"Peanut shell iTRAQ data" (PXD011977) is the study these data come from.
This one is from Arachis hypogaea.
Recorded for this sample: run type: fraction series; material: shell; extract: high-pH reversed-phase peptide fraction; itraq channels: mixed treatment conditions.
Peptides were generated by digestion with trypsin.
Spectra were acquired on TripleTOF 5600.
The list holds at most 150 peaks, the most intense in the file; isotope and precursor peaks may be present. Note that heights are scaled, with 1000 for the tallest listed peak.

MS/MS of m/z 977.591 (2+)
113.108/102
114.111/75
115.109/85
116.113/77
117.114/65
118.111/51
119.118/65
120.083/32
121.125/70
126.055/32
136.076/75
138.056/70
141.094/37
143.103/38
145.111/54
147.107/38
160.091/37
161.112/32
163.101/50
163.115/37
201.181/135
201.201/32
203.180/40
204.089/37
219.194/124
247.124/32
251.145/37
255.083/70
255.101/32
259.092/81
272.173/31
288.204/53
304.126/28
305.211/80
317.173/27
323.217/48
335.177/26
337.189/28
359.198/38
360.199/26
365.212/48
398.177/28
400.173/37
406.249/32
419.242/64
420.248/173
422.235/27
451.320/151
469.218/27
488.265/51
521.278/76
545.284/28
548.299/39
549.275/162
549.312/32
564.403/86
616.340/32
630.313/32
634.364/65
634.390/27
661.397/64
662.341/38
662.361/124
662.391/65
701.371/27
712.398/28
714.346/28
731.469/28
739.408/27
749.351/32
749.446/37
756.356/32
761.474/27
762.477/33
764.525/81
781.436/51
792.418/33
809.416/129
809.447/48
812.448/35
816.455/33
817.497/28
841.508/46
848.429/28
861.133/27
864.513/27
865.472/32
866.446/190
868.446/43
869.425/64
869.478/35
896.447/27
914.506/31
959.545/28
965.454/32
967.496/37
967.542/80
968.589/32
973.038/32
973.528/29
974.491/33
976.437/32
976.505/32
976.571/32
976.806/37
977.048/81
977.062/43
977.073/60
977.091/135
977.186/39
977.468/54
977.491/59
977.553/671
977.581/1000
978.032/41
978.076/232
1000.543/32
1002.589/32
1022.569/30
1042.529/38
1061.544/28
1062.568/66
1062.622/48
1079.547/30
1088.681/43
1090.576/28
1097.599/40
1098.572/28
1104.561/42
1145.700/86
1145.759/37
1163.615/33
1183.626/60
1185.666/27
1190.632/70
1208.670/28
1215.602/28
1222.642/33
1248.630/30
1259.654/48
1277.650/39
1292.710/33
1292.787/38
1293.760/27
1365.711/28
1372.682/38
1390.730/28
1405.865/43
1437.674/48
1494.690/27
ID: [+304.2054]-DEIFGPVQSILK[+304.2054] - 99%
Modifications: an iTRAQ 8-plex tag on the N-terminus and an iTRAQ 8-plex tag on K12
Theoretical neutral mass: 1953.1396 Da
Matched intensity: 24%
Species: Arachis hypogaea
Order not shown by the fragments: D1-E2, P6-V7
Identified fragments: 451.320 y1, 564.403 y2, 764.525 y4, 1088.681 y7, 1145.700 y8, 1292.787 y9, 1405.865 y10, 549.275 b2, 662.361 b3, 809.447 b4, 866.446 b5, 1062.568 b7, 1190.632 b8, 1277.650 b9, 1390.730 b10, 848.429 b5-H2O, 1259.654 b9-H2O, 521.278 a2, 634.364 a3, 781.436 a4, 968.589 parent-H2O²⁺, 305.211 intact tag, 113.108 reporter, 114.111 reporter, 115.109 reporter, 116.113 reporter, 117.114 reporter, 118.111 reporter, 119.118 reporter